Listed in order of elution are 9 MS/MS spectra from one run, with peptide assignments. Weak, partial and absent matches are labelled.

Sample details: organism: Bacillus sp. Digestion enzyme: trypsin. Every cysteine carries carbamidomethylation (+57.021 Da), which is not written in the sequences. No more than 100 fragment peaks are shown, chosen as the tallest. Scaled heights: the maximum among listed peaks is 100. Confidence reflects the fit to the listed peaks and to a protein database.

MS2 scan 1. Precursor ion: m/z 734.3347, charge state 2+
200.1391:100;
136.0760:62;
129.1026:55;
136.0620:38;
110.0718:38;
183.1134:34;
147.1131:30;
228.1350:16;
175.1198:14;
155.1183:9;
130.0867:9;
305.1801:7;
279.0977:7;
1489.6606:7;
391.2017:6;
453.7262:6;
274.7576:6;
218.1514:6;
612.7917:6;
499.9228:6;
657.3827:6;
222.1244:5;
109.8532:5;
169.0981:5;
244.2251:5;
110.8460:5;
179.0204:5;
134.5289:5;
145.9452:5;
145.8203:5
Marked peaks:
129.1026: y1-H2O
130.0867: y1-NH3
136.0760: Imm-Y
147.1131: y1
200.1391: a2
218.1514: y2
228.1350: b2
279.0977: internal YD
305.1801: y3
391.2017: b3
Top candidate: NLYDEVNADESAK, high, 90%
Residues the ladder does not order: N1-L2, D4-E10

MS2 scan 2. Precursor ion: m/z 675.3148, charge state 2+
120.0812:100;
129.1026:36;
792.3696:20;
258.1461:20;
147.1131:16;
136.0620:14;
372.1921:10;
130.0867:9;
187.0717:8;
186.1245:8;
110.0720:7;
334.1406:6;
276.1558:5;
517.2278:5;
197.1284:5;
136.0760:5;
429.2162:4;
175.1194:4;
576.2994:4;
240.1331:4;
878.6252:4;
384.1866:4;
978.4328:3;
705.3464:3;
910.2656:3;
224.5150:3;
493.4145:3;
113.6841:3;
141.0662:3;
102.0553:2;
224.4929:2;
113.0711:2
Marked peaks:
102.0553: Imm-E
120.0812: Imm-F
129.1026: y1-H2O
130.0867: y1-NH3
147.1131: y1
186.1245: internal GK
187.0717: internal GE
197.1284: a2
258.1461: y2-H2O
276.1558: y2
334.1406: internal FGE
372.1921: b3
429.2162: b4
576.2994: y5
705.3464: y6
792.3696: y7
978.4328: y9
Top candidate: (-17.03)-QLFGESEGKDEK, very high, 99%
Residues the ladder does not order: Q1-F3, G8-D10

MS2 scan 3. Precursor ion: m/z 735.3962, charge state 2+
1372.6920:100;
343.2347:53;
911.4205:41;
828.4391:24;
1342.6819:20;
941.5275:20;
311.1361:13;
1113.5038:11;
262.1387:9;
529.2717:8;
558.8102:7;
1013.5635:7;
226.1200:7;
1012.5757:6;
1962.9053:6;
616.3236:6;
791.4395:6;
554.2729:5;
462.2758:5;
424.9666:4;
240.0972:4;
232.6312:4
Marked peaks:
343.2347: y3
529.2717: b5
828.4391: y8
941.5275: y9
1012.5757: y10
Top candidate: TVEQAIEEGAVPVK, high, 90%
Residues the ladder does not order: T1-Q4, E7-V11, P12-K14

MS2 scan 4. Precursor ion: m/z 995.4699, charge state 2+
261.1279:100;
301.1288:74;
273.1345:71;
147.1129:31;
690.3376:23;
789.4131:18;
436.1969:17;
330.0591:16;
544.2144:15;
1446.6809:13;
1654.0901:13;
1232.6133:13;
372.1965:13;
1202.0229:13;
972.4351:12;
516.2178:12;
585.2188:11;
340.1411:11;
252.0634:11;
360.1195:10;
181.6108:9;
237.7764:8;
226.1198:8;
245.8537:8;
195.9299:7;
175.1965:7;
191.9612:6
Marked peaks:
147.1129: y1
273.1345: a2
301.1288: b2
340.1411: b3-H2O
516.2178: a5
544.2144: b5
690.3376: y8
789.4131: y9
Top candidate: HYGGEPANFLDVGGGATAEK, high, 90%
Residues the ladder does not order: H1-Y2, G3-E5, P6-D11, G13-E19

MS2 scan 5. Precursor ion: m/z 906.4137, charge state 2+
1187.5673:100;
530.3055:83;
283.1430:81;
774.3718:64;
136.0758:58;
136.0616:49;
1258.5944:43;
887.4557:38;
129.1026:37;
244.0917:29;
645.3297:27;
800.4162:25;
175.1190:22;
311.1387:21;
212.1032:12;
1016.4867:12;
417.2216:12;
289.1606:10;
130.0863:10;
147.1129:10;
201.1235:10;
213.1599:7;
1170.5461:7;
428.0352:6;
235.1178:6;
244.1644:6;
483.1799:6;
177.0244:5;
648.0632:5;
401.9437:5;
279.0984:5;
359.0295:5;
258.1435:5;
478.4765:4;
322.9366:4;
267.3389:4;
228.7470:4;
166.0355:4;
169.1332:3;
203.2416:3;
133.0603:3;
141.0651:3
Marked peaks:
136.0758: Imm-Y
175.1190: y1
244.0917: internal DQ
279.0984: internal YD
283.1430: a2
289.1606: y2
311.1387: b2
417.2216: y3
530.3055: y4
645.3297: y5
774.3718: y6
887.4557: y7
1016.4867: y8
1170.5461: y10-NH3
1187.5673: y10
1258.5944: y11
Top candidate: FYDQAGNEIEDLQNR, very high, 99%
Residues the ladder does not order: F1-Y2, D3-Q4, G6-N7

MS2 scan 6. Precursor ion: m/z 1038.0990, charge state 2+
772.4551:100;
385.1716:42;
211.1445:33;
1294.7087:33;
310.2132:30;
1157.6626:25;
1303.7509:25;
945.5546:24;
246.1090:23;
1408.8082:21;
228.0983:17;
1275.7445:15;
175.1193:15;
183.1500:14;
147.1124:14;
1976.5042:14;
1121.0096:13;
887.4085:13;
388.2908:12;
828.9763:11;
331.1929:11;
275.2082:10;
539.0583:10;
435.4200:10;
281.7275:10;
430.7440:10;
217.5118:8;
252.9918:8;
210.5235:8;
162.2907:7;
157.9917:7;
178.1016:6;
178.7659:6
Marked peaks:
147.1124: y1
183.1500: internal LP-CO
211.1445: internal LP
228.0983: b3-H2O
246.1090: b3
275.2082: y2
310.2132: internal PLV
385.1716: internal PTAD
388.2908: y3
772.4551: y7
1157.6626: y12
1275.7445: a14
1294.7087: y13
1303.7509: b14
Top candidate: STGLPLVLHGGTGIPTADIKK, high, 90%
Residues the ladder does not order: S1-G3, L4-L8, G10-I14, P15-D18

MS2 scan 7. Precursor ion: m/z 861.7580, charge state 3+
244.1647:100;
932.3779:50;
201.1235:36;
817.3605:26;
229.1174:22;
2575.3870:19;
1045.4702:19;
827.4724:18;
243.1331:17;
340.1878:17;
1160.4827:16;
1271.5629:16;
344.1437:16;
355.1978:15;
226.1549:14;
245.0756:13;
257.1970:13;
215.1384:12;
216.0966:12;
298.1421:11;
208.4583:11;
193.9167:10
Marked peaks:
201.1235: internal LD-CO
215.1384: internal LE-CO
226.1549: y2-H2O
229.1174: internal LD
243.1331: internal LE
244.1647: y2
245.0756: internal DE
257.1970: b2
340.1878: internal PLE
344.1437: internal LDD
355.1978: y3-H2O
817.3605: y7
932.3779: y8
1045.4702: y9
1160.4827: y10
Top candidate: KKPLEELELDDLDLDEEDAEPK, high, 90%
Residues the ladder does not order: P3-L12, E16-E20, P21-K22

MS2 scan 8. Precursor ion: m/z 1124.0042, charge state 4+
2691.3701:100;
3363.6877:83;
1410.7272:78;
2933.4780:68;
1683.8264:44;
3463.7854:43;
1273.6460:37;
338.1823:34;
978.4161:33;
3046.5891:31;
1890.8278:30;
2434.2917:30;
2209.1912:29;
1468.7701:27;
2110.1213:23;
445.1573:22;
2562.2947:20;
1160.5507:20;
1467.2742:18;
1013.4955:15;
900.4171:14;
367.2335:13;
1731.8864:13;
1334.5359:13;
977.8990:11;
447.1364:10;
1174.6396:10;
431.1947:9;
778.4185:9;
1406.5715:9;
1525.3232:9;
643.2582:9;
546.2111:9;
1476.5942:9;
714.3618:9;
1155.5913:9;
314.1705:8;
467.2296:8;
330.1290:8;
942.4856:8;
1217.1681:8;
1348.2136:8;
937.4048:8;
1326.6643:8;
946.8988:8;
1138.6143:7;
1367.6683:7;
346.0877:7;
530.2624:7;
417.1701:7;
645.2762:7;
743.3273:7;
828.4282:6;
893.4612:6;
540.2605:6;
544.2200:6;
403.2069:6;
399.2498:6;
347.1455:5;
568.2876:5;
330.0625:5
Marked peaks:
403.2069: y4
540.2605: y5
828.4282: b7
937.4048: y8
977.8990: y18++
1160.5507: b11
1273.6460: b12
1476.5942: y14-CH4SO
Top candidate: IFPAVHYSMGGLWVDYDQMTNIPGLFAAGECDYSM(+15.99)HGGNR, low, 60%; alternatively other, low, 40%

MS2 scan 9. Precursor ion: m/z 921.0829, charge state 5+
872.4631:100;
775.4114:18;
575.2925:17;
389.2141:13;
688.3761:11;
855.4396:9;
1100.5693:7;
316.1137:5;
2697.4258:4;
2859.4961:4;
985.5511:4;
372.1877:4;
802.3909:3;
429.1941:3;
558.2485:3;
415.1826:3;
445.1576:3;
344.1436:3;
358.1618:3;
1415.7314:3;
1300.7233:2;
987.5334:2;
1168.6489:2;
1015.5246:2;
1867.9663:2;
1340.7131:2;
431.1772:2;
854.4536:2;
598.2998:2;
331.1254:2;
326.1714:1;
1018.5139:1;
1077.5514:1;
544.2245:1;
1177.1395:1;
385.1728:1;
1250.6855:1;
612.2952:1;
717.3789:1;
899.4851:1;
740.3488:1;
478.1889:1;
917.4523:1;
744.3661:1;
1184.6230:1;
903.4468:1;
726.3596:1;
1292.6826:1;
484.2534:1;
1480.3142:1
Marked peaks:
316.1137: internal EAD
326.1714: internal DLP
331.1254: internal SNE
344.1436: internal VED
358.1618: internal DEL
372.1877: y3-NH3
389.2141: y3
415.1826: b4
431.1772: internal SVED
445.1576: internal EADE
484.2534: internal PSLW
544.2245: b5
575.2925: y4
598.2998: internal PSLWN
688.3761: y5
726.3596: internal PSLWNQ
740.3488: b7-H2O
775.4114: y6
854.4536: y7-H2O
855.4396: y7-NH3
872.4631: y7
985.5511: y8
1100.5693: y9
1415.7314: y12
Top candidate: VEADELTYPLHIIIRYEIEKAIFSNEVSVEDLPSLWNQK, high, 90%
Residues the ladder does not order: V1-D4, L6-V27, S28-E30, N37-K39